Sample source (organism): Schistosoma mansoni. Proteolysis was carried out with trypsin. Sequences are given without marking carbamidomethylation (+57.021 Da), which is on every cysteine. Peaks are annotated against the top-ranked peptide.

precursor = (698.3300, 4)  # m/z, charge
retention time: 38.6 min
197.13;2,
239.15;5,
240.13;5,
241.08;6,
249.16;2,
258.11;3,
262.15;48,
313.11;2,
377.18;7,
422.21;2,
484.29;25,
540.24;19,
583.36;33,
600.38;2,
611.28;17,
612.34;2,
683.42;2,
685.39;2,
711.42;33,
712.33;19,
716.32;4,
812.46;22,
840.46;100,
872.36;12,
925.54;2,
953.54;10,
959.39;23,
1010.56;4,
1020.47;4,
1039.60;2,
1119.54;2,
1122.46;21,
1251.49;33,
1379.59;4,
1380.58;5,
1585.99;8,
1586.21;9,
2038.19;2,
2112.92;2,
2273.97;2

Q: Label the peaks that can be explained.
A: y2 +SR = 262.15, y3 +D = 377.18, y4 +Y = 540.24, y5 +A = 611.28, y6 +T = 712.33, y7 +C = 872.36, y8 +S = 959.39, y9 +Y = 1122.46, y10 +E = 1251.49, y11 +K = 1379.59, b4 = 484.29, b5 +V = 583.36, b6 +Q = 711.42, b7 +E = 840.46, b8 +I = 953.54, b9 +G = 1010.56, b2-NH3 = 239.15, a6 = 683.42, a7 = 812.46, a8 = 925.54, QE internal = 258.11, y11 13C = 1380.58

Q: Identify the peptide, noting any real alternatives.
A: VRVEVQEIGTGDQKEYSCTAYDSR
Match confidence: 99%